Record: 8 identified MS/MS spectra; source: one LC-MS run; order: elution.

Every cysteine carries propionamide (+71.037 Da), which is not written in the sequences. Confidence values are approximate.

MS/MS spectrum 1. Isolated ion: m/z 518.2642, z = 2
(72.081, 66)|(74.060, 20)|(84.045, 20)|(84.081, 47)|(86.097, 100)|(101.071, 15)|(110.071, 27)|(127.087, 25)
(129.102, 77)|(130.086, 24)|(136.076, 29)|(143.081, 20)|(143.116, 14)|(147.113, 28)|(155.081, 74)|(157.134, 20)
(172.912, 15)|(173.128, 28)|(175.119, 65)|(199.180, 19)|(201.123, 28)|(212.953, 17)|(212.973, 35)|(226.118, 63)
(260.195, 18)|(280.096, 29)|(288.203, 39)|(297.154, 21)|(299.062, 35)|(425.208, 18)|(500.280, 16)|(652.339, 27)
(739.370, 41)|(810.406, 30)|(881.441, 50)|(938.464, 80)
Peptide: PGAASNLSYR (prob. 99%)
Calculated monoisotopic mass: 1034.5145 Da; Backbone bonds with an ion: 7 of 9; Measured neutral mass: 1034.514 Da
Annotated peaks: 175.119 (y1+) | 425.208 (y3+) | 652.339 (y5+) | 739.370 (y6+) | 810.406 (y7+) | 881.441 (y8+) | 938.464 (y9+) | 155.081 (b2+) | 226.118 (b3+) | 297.154 (b4+) | 127.087 (a2+) | 143.081 (int. AA) | 173.128 (int. LS-CO) | 201.123 (int. LS) | 86.097 (imm L/I) | 136.076 (imm Y)

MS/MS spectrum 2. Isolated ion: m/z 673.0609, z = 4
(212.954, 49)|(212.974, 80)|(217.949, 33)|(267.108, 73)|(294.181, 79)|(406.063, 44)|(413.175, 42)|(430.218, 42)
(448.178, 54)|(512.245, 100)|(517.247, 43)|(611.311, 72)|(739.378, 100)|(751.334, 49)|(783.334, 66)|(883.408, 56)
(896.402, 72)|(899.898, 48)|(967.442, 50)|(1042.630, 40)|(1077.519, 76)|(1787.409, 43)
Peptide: STSHVVQPSSLSNM(ox)EADHNDLEFK as its M+1 isotope (prob. 85%)
Calculated monoisotopic mass: 2687.2133 Da; Backbone bonds with an ion: 6 of 23; Measured neutral mass: 2688.214 Da (M+1 peak)
Annotated peaks: 294.181 (y2+) | 783.334 (y13++) | 413.175 (b4+) | 512.245 (b5+) | 611.311 (b6+) | 739.378 (b7+) | 751.334 (y13-CH4SO++)

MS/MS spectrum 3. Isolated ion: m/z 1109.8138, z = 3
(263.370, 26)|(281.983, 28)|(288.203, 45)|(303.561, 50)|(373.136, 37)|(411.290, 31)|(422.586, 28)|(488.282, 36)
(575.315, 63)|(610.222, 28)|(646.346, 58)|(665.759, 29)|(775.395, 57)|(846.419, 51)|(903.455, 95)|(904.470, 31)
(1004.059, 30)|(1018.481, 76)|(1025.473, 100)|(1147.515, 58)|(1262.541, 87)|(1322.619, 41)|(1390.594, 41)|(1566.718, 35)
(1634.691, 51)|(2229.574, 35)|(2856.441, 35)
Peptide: TAMSTPHVAEPAENEQDEQDEN(deam)GAEASAELR (prob. 90%)
Calculated monoisotopic mass: 3326.4117 Da; Backbone bonds with an ion: 14 of 30; Measured neutral mass: 3326.420 Da
Annotated peaks: 288.203 (y2+) | 488.282 (y4+) | 575.315 (y5+) | 646.346 (y6+) | 775.395 (y7+) | 846.419 (y8+) | 903.455 (y9+) | 1018.481 (y10+) | 1147.515 (y11+) | 1262.541 (y12+) | 1390.594 (y13+) | 1634.691 (y15+) | 1025.473 (b10+) | 1322.619 (b13+) | 373.136 (int. ENE)

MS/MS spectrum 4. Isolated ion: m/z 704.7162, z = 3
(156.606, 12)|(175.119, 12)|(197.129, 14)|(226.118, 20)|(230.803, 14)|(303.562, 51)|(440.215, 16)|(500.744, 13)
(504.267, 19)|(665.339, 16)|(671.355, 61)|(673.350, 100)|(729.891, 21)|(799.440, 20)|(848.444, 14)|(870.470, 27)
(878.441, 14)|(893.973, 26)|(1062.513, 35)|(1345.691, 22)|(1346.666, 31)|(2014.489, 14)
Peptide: VPQGSLALPGPSHAGNSPVIGR as its M+1 isotope (prob. 90%)
Calculated monoisotopic mass: 2110.1283 Da; Backbone bonds with an ion: 9 of 21; Measured neutral mass: 2111.127 Da (M+1 peak)
Annotated peaks: 175.119 (y1+) | 799.440 (y8+) | 870.470 (y9+) | 504.267 (y10++) | 1345.691 (y14+) | 673.350 (y14++) | 729.891 (y15++) | 893.973 (y19++) | 671.355 (y21+++) | 197.129 (b2+) | 226.118 (int. PQ)

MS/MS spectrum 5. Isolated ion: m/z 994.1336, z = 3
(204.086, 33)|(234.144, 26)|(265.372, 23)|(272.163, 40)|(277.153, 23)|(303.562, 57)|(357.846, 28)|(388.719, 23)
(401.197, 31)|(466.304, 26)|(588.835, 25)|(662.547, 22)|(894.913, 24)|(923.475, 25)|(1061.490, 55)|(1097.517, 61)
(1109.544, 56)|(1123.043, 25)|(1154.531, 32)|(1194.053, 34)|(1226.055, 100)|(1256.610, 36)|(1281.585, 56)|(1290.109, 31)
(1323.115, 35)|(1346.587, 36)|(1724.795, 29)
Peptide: TGIEQGSNAGYLSESQTFGELAM(ox)TKESK as its M+1 isotope (prob. 85%)
Calculated monoisotopic mass: 2978.3815 Da; Backbone bonds with an ion: 9 of 27; Measured neutral mass: 2979.379 Da (M+1 peak)
Annotated peaks: 234.144 (y2+) | 923.475 (y8+) | 1109.544 (y10+) | 1256.610 (y11+) | 894.913 (y16++) | 1061.490 (y19++) | 1226.055 (y23++) | 1290.109 (y24++) | 272.163 (b3+) | 401.197 (b4+) | 1281.585 (y24-NH3++) | 277.153 (int. YL)

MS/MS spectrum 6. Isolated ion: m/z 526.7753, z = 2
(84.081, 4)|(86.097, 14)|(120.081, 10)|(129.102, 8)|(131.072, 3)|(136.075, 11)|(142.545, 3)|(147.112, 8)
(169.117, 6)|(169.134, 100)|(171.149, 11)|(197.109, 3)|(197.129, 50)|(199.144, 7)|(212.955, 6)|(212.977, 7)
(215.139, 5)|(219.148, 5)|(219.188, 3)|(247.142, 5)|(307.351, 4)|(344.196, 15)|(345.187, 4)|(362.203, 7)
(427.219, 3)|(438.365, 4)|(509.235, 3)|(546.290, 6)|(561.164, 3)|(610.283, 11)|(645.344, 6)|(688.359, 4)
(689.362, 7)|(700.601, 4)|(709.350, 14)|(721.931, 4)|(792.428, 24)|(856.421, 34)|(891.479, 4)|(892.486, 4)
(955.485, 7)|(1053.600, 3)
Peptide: PVFVTM(ox)SQK (prob. 99%)
Calculated monoisotopic mass: 1051.5372 Da; Backbone bonds with an ion: 7 of 8; Measured neutral mass: 1051.536 Da
Annotated peaks: 147.112 (y1+) | 362.203 (y3+) | 509.235 (y4+) | 610.283 (y5+) | 709.350 (y6+) | 856.421 (y7+) | 955.485 (y8+) | 197.129 (b2+) | 344.196 (b3+) | 129.102 (y1-H2O+) | 546.290 (y5-CH4SO+) | 792.428 (y7-CH4SO+) | 169.134 (a2+) | 219.148 (int. VF-CO) | 247.142 (int. VF) | 84.081 (imm K-NH3) | 120.081 (imm F)

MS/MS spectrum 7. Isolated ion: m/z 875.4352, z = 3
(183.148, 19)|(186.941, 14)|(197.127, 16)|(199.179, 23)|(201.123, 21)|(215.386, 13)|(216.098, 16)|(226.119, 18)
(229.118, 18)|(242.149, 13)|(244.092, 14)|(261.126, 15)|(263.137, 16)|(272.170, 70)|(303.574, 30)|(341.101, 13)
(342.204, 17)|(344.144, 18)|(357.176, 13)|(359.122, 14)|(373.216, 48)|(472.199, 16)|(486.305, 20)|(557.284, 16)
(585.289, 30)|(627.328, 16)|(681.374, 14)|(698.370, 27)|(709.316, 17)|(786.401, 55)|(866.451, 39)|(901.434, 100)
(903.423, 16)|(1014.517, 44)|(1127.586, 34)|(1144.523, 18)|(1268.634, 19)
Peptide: AGDDLLLVSTEAYM(ox)LLDGQDLTPR as its M+2 isotope (prob. 99%)
Calculated monoisotopic mass: 2621.2894 Da; Backbone bonds with an ion: 12 of 23; Measured neutral mass: 2623.284 Da (M+2 peak)
Annotated peaks: 272.170 (y2+) | 373.216 (y3+) | 486.305 (y4+) | 786.401 (y7+) | 901.434 (y8+) | 1014.517 (y9+) | 1127.586 (y10+) | 244.092 (b3+) | 359.122 (b4+) | 472.199 (b5+) | 585.289 (b6+) | 698.370 (b7+) | 866.451 (b9-H2O+) | 216.098 (a3+) | 201.123 (int. DL-CO) | 229.118 (int. DL) | 261.126 (int. M(ox)L) | 342.204 (int. DLL) | 344.144 (int. DDL) | 357.176 (int. QDL)

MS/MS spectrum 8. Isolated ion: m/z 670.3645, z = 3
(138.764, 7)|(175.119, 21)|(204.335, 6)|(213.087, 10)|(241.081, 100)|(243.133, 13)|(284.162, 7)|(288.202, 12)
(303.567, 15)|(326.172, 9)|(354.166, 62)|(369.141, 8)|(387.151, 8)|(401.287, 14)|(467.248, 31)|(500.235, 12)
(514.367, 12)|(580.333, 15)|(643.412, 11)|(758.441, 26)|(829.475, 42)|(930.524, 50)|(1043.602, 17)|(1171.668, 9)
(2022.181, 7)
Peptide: (fo)-DPLLLEEQLTADEILIR (prob. 85%)
Calculated monoisotopic mass: 2008.0728 Da; Backbone bonds with an ion: 14 of 16; Measured neutral mass: 2008.072 Da
Annotated peaks: 175.119 (y1+) | 288.202 (y2+) | 401.287 (y3+) | 514.367 (y4+) | 643.412 (y5+) | 758.441 (y6+) | 829.475 (y7+) | 930.524 (y8+) | 1043.602 (y9+) | 1171.668 (y10+) | 241.081 (b2+) | 354.166 (b3+) | 467.248 (b4+) | 580.333 (b5+) | 213.087 (a2+) | 326.172 (a3+) | 243.133 (int. LE) | 369.141 (int. EEQ-H2O) | 387.151 (int. EEQ) | 500.235 (int. LEEQ)

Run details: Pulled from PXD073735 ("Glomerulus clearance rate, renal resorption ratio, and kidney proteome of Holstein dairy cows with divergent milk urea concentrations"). The sample derives from Bos taurus. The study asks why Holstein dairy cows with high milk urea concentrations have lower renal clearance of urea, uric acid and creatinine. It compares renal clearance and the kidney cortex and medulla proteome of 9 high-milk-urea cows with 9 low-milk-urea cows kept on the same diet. Sample conditions: strain: German Holstein; material: kidney cortex and medulla; medium: total mixed ration, 15% crude protein. The digesting enzyme was trypsin. Note that the instrument was Q Exactive HF.